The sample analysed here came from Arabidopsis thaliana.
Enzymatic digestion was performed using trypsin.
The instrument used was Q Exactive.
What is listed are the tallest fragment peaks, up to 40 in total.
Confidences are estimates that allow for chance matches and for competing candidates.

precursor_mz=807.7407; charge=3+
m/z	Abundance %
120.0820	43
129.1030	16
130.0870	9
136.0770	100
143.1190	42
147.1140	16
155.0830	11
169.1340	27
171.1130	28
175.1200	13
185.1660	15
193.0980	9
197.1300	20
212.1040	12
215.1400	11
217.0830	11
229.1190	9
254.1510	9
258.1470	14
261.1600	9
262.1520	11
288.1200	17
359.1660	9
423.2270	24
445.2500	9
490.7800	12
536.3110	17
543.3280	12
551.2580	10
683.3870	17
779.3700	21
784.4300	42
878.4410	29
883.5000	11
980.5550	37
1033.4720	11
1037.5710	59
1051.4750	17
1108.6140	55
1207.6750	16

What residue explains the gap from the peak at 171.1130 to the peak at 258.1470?
The gap is 87.0340, which matches serine (S), residue mass 87.0320.

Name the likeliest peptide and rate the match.
AVSEASSSFGAGYVAGPVTFIFEK
Probability correct: 0.99

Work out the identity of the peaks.
120.0820: immonium F; 129.1030: y(1)-H2O; 130.0870: y(1)-NH3; 136.0770: immonium Y; 143.1190: a(2); 147.1140: y(1); 155.0830: internal-GP; 169.1340: internal-PV-CO; 171.1130: b(2); 197.1300: internal-PV; 217.0830: internal-SE; 254.1510: internal-GPV; 258.1470: b(3); 261.1600: internal-FI; 288.1200: internal-SEA; 423.2270: y(3); 445.2500: internal-PVTF; 490.7800: y(8)(2+); 536.3110: y(4); 683.3870: y(5); 784.4300: y(6); 883.5000: y(7); 980.5550: y(8); 1033.4720: b(12)-H2O; 1037.5710: y(9); 1051.4750: b(12); 1108.6140: y(10); 1207.6750: y(11)